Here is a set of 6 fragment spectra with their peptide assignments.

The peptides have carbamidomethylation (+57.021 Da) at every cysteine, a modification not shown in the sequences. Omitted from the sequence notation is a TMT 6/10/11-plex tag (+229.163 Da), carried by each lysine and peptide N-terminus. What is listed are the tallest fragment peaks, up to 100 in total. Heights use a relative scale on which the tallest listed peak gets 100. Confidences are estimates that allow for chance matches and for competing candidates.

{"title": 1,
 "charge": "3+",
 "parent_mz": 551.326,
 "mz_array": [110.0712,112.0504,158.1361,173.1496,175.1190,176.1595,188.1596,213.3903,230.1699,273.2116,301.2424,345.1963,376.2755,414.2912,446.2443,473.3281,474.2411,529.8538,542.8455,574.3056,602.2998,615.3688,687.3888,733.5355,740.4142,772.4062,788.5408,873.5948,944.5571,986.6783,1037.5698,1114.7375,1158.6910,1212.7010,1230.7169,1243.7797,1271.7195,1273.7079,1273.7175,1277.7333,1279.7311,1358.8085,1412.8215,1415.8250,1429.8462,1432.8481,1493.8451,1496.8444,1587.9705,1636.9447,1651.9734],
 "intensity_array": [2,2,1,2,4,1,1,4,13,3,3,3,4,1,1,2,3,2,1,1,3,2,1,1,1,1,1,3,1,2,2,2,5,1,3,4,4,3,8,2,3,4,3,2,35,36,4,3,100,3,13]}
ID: DEQLGM[+15.9949]KK
Confidence: high, 90%
Modifications: oxidation on M6; Elemental formula: C63[13C]12H129N14[15N]3O21S; Source protein: Involucrin (IVL, P07476); Organism: Homo sapiens; Measured neutral mass: 1650.956 Da; Residues whose order the peaks leave open: L4-G5
Assigned peaks:
mz,ion
230.1699,whole tag
1651.9734,p
376.2755,y1
1243.7797,y7-CH4SO
602.2998,b3
345.1963,b1
873.5948,y4-CH4SO
474.2411,b2
1114.7375,y6-CH4SO
986.6783,y5-CH4SO
446.2443,a2
772.4062,b5
733.5355,y2
574.3056,a3
1212.7010,b7-CH4SO

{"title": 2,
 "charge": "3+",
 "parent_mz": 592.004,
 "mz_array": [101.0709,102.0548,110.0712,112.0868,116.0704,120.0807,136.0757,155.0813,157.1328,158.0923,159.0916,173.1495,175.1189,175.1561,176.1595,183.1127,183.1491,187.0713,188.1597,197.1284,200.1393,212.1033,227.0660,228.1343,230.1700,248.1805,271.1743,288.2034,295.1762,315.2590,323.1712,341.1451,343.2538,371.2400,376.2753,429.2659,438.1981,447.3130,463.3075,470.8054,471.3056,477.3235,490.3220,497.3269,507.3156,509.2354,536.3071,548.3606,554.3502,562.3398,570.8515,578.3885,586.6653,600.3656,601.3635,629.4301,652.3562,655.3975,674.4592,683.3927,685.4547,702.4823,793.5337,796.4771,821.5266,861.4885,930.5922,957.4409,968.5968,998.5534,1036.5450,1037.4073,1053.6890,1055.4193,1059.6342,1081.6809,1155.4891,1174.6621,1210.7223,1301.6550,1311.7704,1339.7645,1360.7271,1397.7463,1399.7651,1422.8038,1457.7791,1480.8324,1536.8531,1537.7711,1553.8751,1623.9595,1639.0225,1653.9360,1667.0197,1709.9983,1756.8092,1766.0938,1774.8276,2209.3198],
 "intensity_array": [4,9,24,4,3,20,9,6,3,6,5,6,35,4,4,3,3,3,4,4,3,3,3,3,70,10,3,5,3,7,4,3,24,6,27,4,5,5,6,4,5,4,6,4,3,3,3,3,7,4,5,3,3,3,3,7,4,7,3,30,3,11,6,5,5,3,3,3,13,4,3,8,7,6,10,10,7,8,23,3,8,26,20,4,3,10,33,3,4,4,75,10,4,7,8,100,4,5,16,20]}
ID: SKFFIEEM[+15.9949]IR
Confidence: very high, 99%
Modifications: oxidation on M8; Elemental formula: C76[13C]8H134N16[15N]2O21S; Source protein: UDP-glucose 4-epimerase (GALE, Q14376); Organism: Homo sapiens; Measured neutral mass: 1772.990 Da; Residues whose order the peaks leave open: S1-K2
Assigned peaks:
mz,ion
230.1700,whole tag
175.1189,y1
1339.7645,b7
1210.7223,b6
120.0807,F immonium
968.5968,b4
1081.6809,b5
1422.8038,b8-CH4SO
102.0548,E immonium
1311.7704,a7
1053.6890,a5
158.0923,y1-NH3
793.5337,a3
371.2400,y3-CH4SO
288.2034,y2
821.5266,b3
112.0868,R-NH3 immonium
1036.5450,y8-CH4SO
271.1743,y2-NH3
674.4592,b2

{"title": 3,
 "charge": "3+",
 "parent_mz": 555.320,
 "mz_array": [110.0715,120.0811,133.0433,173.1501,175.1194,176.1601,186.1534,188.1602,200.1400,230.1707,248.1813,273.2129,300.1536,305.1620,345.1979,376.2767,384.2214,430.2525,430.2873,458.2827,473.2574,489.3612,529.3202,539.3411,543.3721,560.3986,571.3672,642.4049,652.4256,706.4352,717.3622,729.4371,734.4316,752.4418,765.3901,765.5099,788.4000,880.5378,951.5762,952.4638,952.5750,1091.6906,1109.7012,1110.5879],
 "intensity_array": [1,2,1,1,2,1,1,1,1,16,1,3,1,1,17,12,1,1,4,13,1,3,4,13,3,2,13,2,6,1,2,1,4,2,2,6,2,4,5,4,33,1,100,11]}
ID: EAVLSCSQALK
Confidence: high, 90%
Modifications: only the fixed ones; Elemental formula: C66[13C]8H128N16[15N]2O22S; Source protein: Superkiller complex protein 3 (SKIC3, Q6PGP7); Organism: Homo sapiens; Measured neutral mass: 1662.938 Da; Residues whose order the peaks leave open: E1-A2, C6-Q8
Assigned peaks:
mz,ion
230.1707,whole tag
376.2767,y1
529.3202,b3
489.3612,y2
543.3721,y3-NH3
642.4049,b4
560.3986,y3
430.2525,b2
729.4371,b5
133.0433,C(cam) immonium

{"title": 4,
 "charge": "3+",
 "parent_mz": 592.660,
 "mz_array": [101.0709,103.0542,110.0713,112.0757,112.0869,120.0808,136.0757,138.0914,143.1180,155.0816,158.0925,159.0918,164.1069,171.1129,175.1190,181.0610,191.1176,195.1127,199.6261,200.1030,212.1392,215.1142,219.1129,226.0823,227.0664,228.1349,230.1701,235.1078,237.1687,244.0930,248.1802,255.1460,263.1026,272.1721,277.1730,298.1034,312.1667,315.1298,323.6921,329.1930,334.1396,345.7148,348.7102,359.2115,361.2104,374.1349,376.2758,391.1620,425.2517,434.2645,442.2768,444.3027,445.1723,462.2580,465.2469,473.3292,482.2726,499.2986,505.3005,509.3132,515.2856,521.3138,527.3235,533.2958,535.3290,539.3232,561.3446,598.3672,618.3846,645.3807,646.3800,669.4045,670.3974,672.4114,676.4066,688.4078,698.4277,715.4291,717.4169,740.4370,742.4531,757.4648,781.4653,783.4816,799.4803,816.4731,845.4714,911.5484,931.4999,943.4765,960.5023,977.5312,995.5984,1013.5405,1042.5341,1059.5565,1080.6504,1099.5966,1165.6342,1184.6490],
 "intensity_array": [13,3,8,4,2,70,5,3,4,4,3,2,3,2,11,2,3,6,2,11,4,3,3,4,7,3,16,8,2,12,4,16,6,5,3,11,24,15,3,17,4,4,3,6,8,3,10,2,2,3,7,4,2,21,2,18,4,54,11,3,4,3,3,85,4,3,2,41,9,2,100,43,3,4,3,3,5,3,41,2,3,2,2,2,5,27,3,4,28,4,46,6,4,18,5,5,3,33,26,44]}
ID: MTALAQDFAVGLGPR
Confidence: very high, 99%
Modifications: only the fixed ones; Elemental formula: C76[13C]4H131N20[15N]O22S; Source protein: Carnitine O-palmitoyltransferase 1, liver isoform (CPT1A, P50416); Organism: Homo sapiens; Measured neutral mass: 1774.958 Da; Residues whose order the peaks leave open: none
Assigned peaks:
mz,ion
646.3800,b4
533.2958,b3
120.0808,F immonium
499.2986,y5
960.5023,b7
669.4045,y7
598.3672,y6
717.4169,b5
931.4999,y9
816.4731,y8
312.1667,y3-NH3
462.2580,b2
329.1930,y3
230.1701,whole tag
255.1460,y2-NH3
315.1298,internal AQD
101.0709,Q immonium
244.0930,internal QD
200.1030,internal AQ
505.3005,a3
175.1190,y1
618.3846,a4
361.2104,b1
235.1078,internal DF-CO
442.2768,y4
263.1026,internal DF
272.1721,y2
1059.5565,y10
1042.5341,y10-NH3
482.2726,y5-NH3
943.4765,b7-NH3
515.2856,b3-H2O
143.1180,internal AV-CO
155.0816,internal GP
334.1396,internal DFA
845.4714,b6
219.1129,internal FA
191.1176,internal FA-CO
158.0925,y1-NH3
228.1349,internal AVG
434.2645,a2
425.2517,y4-NH3
112.0869,R-NH3 immonium
171.1129,internal AV
391.1620,internal QDF

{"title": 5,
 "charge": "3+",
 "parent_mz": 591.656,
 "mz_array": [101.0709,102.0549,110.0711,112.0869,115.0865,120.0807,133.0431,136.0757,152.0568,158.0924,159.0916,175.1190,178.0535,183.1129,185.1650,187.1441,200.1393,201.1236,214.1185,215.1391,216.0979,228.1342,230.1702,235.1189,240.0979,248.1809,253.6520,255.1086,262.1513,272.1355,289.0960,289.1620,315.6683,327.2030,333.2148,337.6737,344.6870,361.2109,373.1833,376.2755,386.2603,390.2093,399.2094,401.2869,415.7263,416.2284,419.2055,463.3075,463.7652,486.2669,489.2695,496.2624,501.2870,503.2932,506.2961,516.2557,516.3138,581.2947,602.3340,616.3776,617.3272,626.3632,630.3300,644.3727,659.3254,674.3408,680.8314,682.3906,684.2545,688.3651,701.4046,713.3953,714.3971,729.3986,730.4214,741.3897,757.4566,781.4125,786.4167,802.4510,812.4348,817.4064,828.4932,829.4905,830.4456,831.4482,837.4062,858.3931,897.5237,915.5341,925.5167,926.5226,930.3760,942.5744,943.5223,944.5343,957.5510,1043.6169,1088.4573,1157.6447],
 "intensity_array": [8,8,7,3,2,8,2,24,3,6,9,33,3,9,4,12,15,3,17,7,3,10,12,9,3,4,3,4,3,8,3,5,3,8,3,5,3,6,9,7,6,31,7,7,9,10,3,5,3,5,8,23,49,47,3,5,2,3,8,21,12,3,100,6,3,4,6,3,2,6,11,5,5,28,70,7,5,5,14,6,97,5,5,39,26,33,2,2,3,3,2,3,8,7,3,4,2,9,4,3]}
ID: MQQAEQALQDILR
Confidence: high, 90%
Modifications: only the fixed ones; Elemental formula: C72[13C]4H130N21[15N]O24S; Source protein: Laminin subunit gamma-2 (LAMC2, Q13753); Organism: Homo sapiens; Measured neutral mass: 1771.946 Da; Residues whose order the peaks leave open: none
Assigned peaks:
mz,ion
175.1190,y1
230.1702,whole tag
617.3272,b3
101.0709,Q immonium
489.2695,b2
102.0549,E immonium
401.2869,y3
158.0924,y1-NH3
361.2109,b1
688.3651,b4
644.3727,y5
817.4064,b5
757.4566,y6
828.4932,y7
112.0869,R-NH3 immonium
333.2148,a1
626.3632,y5-H2O
516.3138,y4

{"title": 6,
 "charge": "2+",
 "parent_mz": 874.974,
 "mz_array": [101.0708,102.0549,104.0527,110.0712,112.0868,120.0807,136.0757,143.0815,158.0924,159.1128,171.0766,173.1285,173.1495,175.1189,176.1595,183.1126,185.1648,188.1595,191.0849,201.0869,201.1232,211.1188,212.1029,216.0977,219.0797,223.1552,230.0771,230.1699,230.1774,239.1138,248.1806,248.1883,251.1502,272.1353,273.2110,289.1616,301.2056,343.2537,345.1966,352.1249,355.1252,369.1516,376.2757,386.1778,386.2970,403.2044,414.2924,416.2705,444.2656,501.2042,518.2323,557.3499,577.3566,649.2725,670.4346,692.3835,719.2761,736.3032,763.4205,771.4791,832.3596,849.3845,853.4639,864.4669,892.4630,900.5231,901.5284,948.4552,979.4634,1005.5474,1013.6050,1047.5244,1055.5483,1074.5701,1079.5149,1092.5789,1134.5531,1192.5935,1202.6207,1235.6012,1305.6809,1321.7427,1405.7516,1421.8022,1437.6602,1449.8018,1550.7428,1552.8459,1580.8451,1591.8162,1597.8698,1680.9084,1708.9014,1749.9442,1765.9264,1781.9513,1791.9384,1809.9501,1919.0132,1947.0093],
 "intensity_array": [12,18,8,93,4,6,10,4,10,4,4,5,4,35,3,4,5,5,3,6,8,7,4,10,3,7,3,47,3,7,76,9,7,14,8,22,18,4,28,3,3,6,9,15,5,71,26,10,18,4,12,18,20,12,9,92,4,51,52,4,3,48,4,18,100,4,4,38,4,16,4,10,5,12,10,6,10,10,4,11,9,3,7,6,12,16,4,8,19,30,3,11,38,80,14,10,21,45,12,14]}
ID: DVLLTELSNCTVR
Confidence: high, 90%
Modifications: only the fixed ones; Elemental formula: C71[13C]4H130N19[15N]O25S; Source protein: Tubulin-specific chaperone C (TBCC, Q15814); Organism: Homo sapiens; Measured neutral mass: 1747.933 Da; Residues whose order the peaks leave open: S8-V12
Assigned peaks:
mz,ion
230.1699,whole tag
175.1189,y1
345.1966,b1
557.3499,b3
444.2656,b2
102.0549,E immonium
1192.5935,y10
416.2705,a2
1079.5149,y9
158.0924,y1-NH3
670.4346,b4
1305.6809,y11
112.0868,R-NH3 immonium
900.5231,b6
771.4791,b5
1013.6050,b7

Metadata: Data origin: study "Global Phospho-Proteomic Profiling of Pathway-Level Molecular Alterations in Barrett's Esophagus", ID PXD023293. Source organism: Homo sapiens. Proteolysis was carried out with trypsin. Acquired on Q Exactive HF-X. Multiply charged fragments may be listed at their singly charged m/z, since the data were charge-deconvoluted.